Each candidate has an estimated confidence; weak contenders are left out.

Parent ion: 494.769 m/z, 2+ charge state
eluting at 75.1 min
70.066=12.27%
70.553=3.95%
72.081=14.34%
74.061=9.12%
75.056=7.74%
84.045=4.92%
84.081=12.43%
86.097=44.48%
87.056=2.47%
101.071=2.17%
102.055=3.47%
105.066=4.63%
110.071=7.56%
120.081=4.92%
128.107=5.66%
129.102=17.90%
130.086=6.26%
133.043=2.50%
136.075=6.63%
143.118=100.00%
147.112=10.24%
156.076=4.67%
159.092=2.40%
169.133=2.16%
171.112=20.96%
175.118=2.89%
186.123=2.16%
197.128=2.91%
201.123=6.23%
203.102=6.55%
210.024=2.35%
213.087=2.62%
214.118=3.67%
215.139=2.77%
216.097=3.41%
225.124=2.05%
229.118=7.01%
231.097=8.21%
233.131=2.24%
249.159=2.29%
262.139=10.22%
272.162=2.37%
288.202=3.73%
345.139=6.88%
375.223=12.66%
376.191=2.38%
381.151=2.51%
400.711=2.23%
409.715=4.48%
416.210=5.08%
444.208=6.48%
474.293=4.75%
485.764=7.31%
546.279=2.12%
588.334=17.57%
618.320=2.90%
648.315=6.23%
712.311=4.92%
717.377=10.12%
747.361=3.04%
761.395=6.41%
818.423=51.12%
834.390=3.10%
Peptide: GITENVLDK
Confidence: near certain
Alternatives: none
Molecular formula: C42H73N11O16
Calculated monoisotopic mass: 987.5237 Da
Explained intensity: 77%
Backbone bonds with an ion: 7 of 8
Protein: N-acetyltaurine hydrolase (PTER, Q96BW5)
Residues: 328-336
Measured neutral mass: 987.523 Da
Fragment annotation: 143.118 a2, 818.423 y7, 86.097 immonium L/I, 171.112 b2, 129.102 y1-H2O, 588.334 y5, 72.081 immonium V, 375.223 y3, 84.081 immonium K-NH3, 147.112 y1, 262.139 y2, 717.377 y6, 74.061 immonium T, 231.097 int TE, 485.764 precursor-H2O++, 229.118 int LD, 345.139 int TEN, 203.102 int TE-CO, 444.208 int TENV, 130.086 y1-NH3, 201.123 int LD-CO, 84.045 immonium E-H2O, 474.293 y4, 409.715 y7++, 214.118 int NV, 102.055 immonium E, 197.128 int IT-H2O, 215.139 int IT, 213.087 int TE-H2O, 87.056 immonium N, 272.162 b3, 400.711 y7-H2O++, 186.123 int NV-CO

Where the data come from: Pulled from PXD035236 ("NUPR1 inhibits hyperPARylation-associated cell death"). Material from Homo sapiens was analysed. Sample conditions: strain: MiaPaCa-2; material: cell lysate immunoprecipitate; genotype: GFP-NUPR1 overexpression; treatment: control (complete DMEM); time: 24 h; extract: anti-GFP immunoprecipitation (GFP-Trap). The proteins underwent trypsin digestion. Instrument: Q Exactive Plus, HCD.